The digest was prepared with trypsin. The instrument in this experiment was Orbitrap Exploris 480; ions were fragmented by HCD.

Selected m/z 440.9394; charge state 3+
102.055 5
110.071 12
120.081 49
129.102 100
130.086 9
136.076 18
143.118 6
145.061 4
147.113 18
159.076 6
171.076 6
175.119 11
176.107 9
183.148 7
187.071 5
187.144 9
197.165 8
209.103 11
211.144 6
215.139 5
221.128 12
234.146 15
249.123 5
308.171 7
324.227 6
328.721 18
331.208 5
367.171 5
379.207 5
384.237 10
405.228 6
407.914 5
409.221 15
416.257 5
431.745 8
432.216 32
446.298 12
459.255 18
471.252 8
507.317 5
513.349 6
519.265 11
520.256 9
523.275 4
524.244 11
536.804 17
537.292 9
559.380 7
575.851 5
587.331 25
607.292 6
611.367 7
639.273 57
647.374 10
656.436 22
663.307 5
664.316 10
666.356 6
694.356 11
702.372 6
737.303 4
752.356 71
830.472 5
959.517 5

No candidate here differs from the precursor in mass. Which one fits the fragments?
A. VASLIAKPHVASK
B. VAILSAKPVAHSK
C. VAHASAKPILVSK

C, VAHASAKPILVSK.

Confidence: firm
Fragment annotation:
147.113,y1
234.146,y2
446.298,y4
559.380,y5
656.436,y6
328.721,y6^2+
507.317,y10^2+
575.851,y11^2+
384.237,y11^3+
611.367,y12^2+
407.914,y12^3+
308.171,b3
379.207,b4
129.102,y1-H2O
130.086,y1-NH3
215.139,y4-NH3^2+
519.265,b6-H2O
143.118,a2
324.227,internal PIL
367.171,internal AHAS
110.071,immonium H